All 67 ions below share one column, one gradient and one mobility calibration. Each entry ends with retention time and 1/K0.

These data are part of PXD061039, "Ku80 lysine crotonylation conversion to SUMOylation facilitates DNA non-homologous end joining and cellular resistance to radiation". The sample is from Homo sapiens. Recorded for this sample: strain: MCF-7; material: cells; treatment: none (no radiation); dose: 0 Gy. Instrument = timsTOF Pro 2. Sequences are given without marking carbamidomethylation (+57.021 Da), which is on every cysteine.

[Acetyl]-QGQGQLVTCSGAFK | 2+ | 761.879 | 26.9 min | 1.045
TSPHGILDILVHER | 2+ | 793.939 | 47.1 min | 1.106
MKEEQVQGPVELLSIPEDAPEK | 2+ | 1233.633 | 55.1 min | 1.283
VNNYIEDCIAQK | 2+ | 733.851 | 28.2 min | 1.012
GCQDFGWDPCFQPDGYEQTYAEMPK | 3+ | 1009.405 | 68.0 min | 1.034
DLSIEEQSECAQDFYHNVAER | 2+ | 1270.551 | 51.6 min | 1.298
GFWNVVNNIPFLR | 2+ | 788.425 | 83.2 min | 1.036
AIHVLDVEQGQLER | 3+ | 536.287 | 31.9 min | 0.820
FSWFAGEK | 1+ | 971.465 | 37.2 min | 1.251
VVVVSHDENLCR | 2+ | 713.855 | 10.7 min | 1.021
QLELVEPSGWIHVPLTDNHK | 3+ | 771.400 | 62.1 min | 0.970
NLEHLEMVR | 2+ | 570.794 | 18.5 min | 0.934
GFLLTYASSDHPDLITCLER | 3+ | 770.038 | 67.8 min | 0.927
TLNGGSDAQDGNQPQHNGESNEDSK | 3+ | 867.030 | 4.3 min | 0.935
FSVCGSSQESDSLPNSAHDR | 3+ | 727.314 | 18.4 min | 0.982
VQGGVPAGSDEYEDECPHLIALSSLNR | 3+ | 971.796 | 51.2 min | 1.030
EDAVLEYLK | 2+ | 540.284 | 43.5 min | 0.891
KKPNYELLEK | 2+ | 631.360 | 7.2 min | 0.942
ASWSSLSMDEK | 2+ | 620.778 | 27.7 min | 0.931
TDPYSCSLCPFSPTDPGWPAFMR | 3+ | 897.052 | 79.5 min | 0.974
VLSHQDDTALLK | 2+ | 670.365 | 14.8 min | 0.996
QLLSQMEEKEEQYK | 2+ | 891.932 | 25.0 min | 1.185
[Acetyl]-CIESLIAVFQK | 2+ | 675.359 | 87.8 min | 1.009
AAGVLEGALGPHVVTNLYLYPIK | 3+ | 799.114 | 73.3 min | 0.970
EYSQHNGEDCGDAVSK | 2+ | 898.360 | 4.3 min | 1.087
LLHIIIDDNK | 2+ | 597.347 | 29.5 min | 0.954
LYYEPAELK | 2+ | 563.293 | 28.9 min | 0.949
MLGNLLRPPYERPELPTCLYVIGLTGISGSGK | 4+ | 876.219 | 78.9 min | 1.108
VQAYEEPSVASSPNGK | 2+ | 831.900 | 14.9 min | 1.065
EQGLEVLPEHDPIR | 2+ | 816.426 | 35.0 min | 1.070
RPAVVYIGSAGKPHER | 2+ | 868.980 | 6.5 min | 1.114
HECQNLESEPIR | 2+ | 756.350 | 8.3 min | 1.009
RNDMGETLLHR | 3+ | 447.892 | 10.5 min | 0.782
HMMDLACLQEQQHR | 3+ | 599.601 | 21.2 min | 0.881
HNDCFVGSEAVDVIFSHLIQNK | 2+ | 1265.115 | 78.6 min | 1.328
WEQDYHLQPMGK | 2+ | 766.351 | 24.7 min | 1.038
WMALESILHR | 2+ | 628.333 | 53.5 min | 0.963
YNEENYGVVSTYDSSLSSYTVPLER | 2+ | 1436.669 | 65.2 min | 1.348
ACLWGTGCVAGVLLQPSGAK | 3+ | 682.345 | 66.4 min | 0.963
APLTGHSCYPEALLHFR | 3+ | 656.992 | 41.7 min | 0.944
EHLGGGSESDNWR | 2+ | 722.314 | 7.7 min | 0.970
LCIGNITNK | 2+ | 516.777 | 22.4 min | 0.870
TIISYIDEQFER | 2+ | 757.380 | 63.6 min | 1.042
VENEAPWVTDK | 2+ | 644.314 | 22.7 min | 0.956
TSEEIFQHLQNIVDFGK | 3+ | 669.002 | 71.2 min | 0.852
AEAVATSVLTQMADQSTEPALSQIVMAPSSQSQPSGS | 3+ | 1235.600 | 82.0 min | 1.158
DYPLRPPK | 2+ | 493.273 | 12.6 min | 0.850
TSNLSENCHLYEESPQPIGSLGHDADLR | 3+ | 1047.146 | 39.3 min | 1.079
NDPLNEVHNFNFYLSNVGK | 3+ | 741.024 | 63.8 min | 0.890
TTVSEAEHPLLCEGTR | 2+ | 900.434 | 19.7 min | 1.149
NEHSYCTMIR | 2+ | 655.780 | 8.6 min | 0.960
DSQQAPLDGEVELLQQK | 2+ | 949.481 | 51.6 min | 1.154
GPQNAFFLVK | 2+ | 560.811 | 43.6 min | 0.905
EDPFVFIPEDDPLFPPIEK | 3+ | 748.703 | 85.3 min | 0.922
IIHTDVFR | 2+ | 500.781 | 15.8 min | 0.864
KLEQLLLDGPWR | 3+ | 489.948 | 55.6 min | 0.786
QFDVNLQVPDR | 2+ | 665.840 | 42.2 min | 0.971
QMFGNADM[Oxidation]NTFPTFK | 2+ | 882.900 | 49.6 min | 1.106
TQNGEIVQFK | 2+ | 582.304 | 19.0 min | 0.920
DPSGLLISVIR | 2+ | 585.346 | 67.6 min | 0.942
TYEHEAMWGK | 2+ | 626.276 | 10.1 min | 0.951
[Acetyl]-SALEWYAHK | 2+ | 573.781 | 38.1 min | 0.908
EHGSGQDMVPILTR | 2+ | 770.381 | 28.6 min | 1.031
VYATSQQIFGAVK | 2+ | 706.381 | 35.9 min | 1.036
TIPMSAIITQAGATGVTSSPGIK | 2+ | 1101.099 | 53.2 min | 1.255
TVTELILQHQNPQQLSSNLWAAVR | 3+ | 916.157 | 70.3 min | 1.005
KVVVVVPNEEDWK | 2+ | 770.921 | 32.5 min | 1.040